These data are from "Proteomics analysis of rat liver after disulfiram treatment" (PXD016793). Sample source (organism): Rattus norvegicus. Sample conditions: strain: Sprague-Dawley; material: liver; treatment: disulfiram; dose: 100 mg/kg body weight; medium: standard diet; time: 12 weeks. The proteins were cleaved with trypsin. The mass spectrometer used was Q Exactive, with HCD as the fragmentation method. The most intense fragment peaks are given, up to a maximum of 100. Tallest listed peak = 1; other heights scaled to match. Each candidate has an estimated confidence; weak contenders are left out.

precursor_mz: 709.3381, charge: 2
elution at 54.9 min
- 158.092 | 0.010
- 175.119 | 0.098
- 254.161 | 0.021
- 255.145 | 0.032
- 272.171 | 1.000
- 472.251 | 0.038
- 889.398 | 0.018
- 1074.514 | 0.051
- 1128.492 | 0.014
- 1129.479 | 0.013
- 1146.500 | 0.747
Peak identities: 175.119 = y1 +R | 272.171 = y2 +P | 1146.500 = b12 | 158.092 = y1-NH3 | 254.161 = y2-H2O | 255.145 = y2-NH3 | 1128.492 = b12-H2O | 1129.479 = b12-NH3 | 472.251 = int(DTVR)
Candidate: AGESGSADTVRDPR
Certainty: about even
Measured neutral mass: 1416.662 Da